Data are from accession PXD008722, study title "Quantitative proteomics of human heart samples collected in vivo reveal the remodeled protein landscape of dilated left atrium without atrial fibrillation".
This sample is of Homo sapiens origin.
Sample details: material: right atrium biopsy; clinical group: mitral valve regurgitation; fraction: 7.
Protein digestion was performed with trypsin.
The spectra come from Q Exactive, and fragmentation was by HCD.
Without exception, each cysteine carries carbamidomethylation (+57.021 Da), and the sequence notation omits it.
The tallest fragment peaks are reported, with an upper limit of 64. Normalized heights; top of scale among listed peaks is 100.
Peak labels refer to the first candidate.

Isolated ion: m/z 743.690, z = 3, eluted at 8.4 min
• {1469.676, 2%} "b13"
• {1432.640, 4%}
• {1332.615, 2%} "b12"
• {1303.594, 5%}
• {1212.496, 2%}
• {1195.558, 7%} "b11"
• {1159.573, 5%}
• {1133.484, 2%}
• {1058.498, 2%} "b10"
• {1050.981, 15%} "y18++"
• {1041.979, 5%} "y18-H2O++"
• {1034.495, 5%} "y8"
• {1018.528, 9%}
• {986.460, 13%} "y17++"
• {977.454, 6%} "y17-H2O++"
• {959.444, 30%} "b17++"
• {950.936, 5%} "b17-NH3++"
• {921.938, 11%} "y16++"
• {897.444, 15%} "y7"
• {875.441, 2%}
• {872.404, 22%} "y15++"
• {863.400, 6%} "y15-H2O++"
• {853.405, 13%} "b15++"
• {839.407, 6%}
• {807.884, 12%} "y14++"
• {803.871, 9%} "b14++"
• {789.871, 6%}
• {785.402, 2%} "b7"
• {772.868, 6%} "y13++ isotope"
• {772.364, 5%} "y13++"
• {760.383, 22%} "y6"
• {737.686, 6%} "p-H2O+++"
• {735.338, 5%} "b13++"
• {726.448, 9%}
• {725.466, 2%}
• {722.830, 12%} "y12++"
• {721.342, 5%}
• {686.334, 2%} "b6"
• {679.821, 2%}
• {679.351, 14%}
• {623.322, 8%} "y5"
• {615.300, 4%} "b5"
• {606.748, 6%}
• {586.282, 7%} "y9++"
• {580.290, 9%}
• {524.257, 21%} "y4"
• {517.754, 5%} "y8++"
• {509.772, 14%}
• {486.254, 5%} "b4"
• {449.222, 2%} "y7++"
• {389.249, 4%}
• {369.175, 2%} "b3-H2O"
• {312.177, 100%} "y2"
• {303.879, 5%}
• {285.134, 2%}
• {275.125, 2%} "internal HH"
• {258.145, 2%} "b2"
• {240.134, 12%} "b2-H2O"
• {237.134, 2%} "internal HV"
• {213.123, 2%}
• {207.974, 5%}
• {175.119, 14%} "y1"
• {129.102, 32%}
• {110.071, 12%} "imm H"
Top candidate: KEEVEAVSGEHHHHVPDHR (near certain, 99%)
Molecular formula: C94H141N33O31
Theoretical neutral mass: 2228.0471 Da
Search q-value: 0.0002
Source protein: Sarcoplasmic reticulum histidine-rich calcium-binding protein (HRC, P23327)
Residues: 326-344
Taxon: Homo sapiens
Precursor neutral mass: 2228.048 Da
Order not fixed by the main ion series: S8-E10, P16-D17